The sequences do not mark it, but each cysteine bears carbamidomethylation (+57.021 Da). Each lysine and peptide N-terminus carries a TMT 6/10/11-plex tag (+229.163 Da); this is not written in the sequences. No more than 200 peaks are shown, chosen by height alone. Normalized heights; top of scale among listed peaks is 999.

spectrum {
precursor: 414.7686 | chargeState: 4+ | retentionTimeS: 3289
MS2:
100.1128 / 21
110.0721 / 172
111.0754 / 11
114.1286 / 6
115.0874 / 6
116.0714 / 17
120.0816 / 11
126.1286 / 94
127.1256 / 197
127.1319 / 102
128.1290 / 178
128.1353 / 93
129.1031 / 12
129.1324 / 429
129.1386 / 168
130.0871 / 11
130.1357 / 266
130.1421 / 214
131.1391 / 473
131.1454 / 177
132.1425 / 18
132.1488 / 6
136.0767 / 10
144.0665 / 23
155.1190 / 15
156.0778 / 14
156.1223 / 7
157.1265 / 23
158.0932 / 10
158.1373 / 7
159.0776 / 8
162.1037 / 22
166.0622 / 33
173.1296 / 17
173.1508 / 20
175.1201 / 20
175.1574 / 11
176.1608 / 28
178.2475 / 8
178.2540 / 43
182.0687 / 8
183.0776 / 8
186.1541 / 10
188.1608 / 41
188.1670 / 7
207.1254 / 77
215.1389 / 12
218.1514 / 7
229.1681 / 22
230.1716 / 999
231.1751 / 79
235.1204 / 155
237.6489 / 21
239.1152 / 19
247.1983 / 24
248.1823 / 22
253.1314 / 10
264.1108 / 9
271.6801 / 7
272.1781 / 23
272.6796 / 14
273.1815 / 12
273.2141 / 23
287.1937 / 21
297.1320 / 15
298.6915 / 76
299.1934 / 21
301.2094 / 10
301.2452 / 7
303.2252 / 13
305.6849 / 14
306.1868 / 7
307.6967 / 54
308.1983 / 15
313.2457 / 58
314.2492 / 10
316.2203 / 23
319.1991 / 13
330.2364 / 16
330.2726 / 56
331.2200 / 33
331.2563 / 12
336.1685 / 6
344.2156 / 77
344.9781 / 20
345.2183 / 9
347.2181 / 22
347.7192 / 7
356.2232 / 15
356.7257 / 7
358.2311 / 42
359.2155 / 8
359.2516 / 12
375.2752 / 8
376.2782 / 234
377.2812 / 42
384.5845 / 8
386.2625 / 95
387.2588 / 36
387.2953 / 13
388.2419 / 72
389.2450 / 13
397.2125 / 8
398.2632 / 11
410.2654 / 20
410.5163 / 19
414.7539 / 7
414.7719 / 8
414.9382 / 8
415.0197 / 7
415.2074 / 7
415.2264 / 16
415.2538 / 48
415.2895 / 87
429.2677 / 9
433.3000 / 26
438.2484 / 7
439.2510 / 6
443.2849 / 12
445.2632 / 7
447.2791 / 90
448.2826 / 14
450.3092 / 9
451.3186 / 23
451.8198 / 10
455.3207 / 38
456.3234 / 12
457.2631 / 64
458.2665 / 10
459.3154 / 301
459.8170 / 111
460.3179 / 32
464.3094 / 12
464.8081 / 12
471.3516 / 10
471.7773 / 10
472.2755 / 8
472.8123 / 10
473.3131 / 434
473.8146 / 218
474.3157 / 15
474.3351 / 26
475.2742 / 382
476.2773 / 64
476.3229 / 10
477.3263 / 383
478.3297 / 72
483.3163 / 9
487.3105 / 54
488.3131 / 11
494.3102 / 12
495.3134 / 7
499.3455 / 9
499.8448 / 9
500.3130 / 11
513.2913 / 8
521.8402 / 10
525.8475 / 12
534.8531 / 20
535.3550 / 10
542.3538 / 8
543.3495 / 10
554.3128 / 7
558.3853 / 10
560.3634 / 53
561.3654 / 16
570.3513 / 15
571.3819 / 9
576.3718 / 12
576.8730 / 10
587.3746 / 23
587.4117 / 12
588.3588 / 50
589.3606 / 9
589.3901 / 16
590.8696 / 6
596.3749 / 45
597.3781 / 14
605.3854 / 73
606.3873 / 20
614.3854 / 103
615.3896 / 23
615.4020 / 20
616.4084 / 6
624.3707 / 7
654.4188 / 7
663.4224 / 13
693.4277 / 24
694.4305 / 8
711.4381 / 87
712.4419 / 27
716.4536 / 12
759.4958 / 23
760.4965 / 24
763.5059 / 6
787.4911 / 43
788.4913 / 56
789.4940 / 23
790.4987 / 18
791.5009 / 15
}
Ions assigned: 376.2782 is y1 +K, 477.3263 is y2 +T, 614.3854 is y3 +H, 307.6967 is y3++, 711.4381 is y4 +P, 356.2232 is y4++, 534.8531 is y5++ +K, 663.4224 is y8++ +GSI, 331.2200 is b1 +T, 388.2419 is b2 +G, 475.2742 is b3 +S, 588.3588 is b4 +I, 473.3131 is b5++ +K, 521.8402 is b6++ +P, 359.2516 is y1-NH3, 459.3154 is y2-H2O, 596.3749 is y3-H2O, 298.6915 is y3-H2O++, 693.4277 is y4-H2O, 347.2181 is y4-H2O++, 525.8475 is y5-H2O++, 654.4188 is y8-H2O++, 457.2631 is b3-H2O, 570.3513 is b4-H2O, 464.3094 is b5-H2O++, 303.2252 is a1, 447.2791 is a3, 560.3634 is a4, 410.2654 is precursor-H2O++++, 410.5163 is precursor-NH3++++, 207.1254 is internal PH-CO, 235.1204 is internal PH, 239.1152 is internal HT, 336.1685 is internal PHT, 455.3207 is internal KP, 471.3516 is internal IK, 558.3853 is internal SIK, 615.4020 is internal GSIK, 110.0721 is immonium H, 230.1716 is tag ion, 126.1286 is tag reporter, 127.1256 is tag reporter, 127.1319 is tag reporter, 128.1290 is tag reporter, 128.1353 is tag reporter, 129.1324 is tag reporter, 129.1386 is tag reporter, 130.1357 is tag reporter, 130.1421 is tag reporter, 131.1391 is tag reporter, 131.1454 is tag reporter, 111.0754 is immonium H 13C, 132.1425 is tag reporter 13C, 132.1488 is tag reporter 13C, 231.1751 is tag ion 13C, 299.1934 is y3-H2O++ 13C, 308.1983 is y3++ 13C, 347.7192 is y4-H2O++ 13C, 356.7257 is y4++ 13C, 377.2812 is y1 13C, 389.2450 is b2 13C, 448.2826 is a3 13C, 456.3234 is internal KP 13C, 458.2665 is b3-H2O 13C, 460.3179 is y2-H2O 13C, 464.8081 is b5-H2O++ 13C, 473.8146 is b5++ 13C, 474.3157 is b5++ 13C2, 476.2773 is b3 13C, 478.3297 is y2 13C, 535.3550 is y5++ 13C, 561.3654 is a4 13C, 589.3606 is b4 13C, 597.3781 is y3-H2O 13C, 615.3896 is y3 13C, 616.4084 is internal GSIK 13C, 694.4305 is y4-H2O 13C, 712.4419 is y4 13C
ID: TGSIKPHTK - 0.99
PTMs: only the fixed ones
Molecular formula: C66[13C]12H133N16[15N]3O19
Intensity explained: 76%
Bond coverage: 8 of 8
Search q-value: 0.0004
Source protein: Elongation factor Tu (tuf, B8G1W4)
Organism: Desulfitobacterium hafniense
Measured neutral mass: 1655.045 Da

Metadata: Sample from Desulfitobacterium hafniense DCB-2. Conditions of this sample: strain: DCB-2; material: cells; extract: OFF-Gel peptide fraction; fraction: 12. Enzyme used for proteolysis: trypsin. Recorded with HCD fragmentation (instrument: Orbitrap Fusion Lumos).